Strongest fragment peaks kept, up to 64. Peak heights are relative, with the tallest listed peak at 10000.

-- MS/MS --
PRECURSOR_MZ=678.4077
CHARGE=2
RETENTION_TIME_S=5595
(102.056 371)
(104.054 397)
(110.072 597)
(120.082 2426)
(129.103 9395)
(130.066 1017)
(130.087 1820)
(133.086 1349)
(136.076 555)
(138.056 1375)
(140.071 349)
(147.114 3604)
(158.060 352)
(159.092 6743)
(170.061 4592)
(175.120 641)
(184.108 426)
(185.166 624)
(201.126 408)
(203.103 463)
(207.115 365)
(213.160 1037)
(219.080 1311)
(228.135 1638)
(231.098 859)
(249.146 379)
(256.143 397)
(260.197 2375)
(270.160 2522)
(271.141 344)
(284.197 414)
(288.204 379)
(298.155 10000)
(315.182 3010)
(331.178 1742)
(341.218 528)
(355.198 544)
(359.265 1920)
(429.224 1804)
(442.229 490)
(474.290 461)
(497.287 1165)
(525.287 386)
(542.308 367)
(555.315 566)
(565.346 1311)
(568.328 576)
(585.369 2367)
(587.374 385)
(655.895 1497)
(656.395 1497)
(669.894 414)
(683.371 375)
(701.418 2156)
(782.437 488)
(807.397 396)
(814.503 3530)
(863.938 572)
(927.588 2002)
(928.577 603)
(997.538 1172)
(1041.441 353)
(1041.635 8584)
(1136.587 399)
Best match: WKNLLNLDVIK (confidence 99%)
Theoretical neutral mass: 1354.7973 Da | Share of listed intensity explained: 66% | Protein: WD repeat-containing protein 36 (WDR36, Q8NI36)
Interpreted peaks: y1 = 147.114 | y2 = 260.197 | y3 = 359.265 | y4 = 474.290 | y5 = 587.374 | y6 = 701.418 | y7 = 814.503 | y8 = 927.588 | y9 = 1041.635 | y10^2 = 585.369 | b2 = 315.182 | b3 = 429.224 | b4 = 542.308 | b8 = 997.538 | y1-H2O = 129.103 | y1-NH3 = 130.087 | b2-NH3 = 298.155 | b4-NH3 = 525.287 | parent-NH3^2 = 669.894 | internal VI-CO = 185.166 | internal VI = 213.160 | internal NL = 228.135 | internal NLL = 341.218 | internal NLDV = 442.229 | immonium W = 159.092

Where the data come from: The sample is from Homo sapiens. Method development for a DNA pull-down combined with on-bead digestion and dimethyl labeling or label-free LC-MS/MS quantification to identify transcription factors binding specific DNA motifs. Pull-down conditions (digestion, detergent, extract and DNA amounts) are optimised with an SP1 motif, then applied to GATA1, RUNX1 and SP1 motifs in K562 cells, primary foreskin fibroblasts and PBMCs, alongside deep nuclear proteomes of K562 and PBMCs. The sample: treatment: SP1 motif DNA; method: label-free; reduction/alkylation: TCEP and MMTS. The enzyme used for digestion was trypsin. Fragmentation = HCD.